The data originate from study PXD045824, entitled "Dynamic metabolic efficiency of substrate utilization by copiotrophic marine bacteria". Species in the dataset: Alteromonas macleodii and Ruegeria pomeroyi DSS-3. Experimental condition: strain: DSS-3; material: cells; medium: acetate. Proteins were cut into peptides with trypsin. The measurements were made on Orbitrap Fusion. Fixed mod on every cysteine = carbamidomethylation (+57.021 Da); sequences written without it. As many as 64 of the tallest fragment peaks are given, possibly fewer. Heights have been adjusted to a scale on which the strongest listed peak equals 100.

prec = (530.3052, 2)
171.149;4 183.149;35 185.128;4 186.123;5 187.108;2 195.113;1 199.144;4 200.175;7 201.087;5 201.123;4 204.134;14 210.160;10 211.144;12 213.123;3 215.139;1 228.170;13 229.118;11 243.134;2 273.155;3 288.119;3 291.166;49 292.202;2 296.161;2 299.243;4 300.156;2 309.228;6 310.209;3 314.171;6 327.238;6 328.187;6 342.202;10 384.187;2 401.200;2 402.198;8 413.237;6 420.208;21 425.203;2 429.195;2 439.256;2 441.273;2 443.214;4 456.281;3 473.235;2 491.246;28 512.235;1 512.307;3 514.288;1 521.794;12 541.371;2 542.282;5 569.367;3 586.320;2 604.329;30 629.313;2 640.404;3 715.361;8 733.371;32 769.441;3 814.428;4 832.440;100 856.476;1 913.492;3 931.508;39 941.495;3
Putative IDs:
1. KVVELAESGK, 99%
Modified residues: none
Formula: C46H82N12O16
Monoisotopic mass: 1058.5972 Da
Intensity explained: 89%
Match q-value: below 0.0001
Protein match: Formate--tetrahydrofolate ligase (fhs1, Q5LNV0)
Protein positions: 424-433
Protein's organism: Ruegeria pomeroyi
Precursor neutral mass: 1058.596 Da
Residues whose order the peaks leave open: none
Peak annotations: int. VV-CO = 171.149, int. LA = 185.128, y2-H2O = 186.123, y2-NH3 = 187.108, int. VV = 199.144, a2 = 200.175, int. AE = 201.087, int. VE-CO = 201.123, y2 = 204.134, b2-H2O = 210.160, b2-NH3 = 211.144, int. EL-CO = 215.139, b2 = 228.170, int. VE = 229.118, int. EL = 243.134, y3-H2O = 273.155, int. AES = 288.119, y3 = 291.166, int. ELA-H2O = 296.161, a3 = 299.243, b3-H2O = 309.228, b3-NH3 = 310.209, int. ELA = 314.171, b3 = 327.238, int. VVE = 328.187, int. VEL = 342.202, int. LAES = 401.200, y4-H2O = 402.198, int. VELA = 413.237, y4 = 420.208, b4-NH3 = 439.256, int. VVEL = 441.273, int. ELAE = 443.214, b4 = 456.281, y5-H2O = 473.235, y5 = 491.246, p-NH3++ = 521.794, a5 = 541.371, b5 = 569.367, y6-H2O = 586.320, y6 = 604.329, b6 = 640.404, y7-H2O = 715.361, y7 = 733.371, b7 = 769.441, y8-H2O = 814.428, y8 = 832.440, b8 = 856.476, b9 = 913.492, y9 = 931.508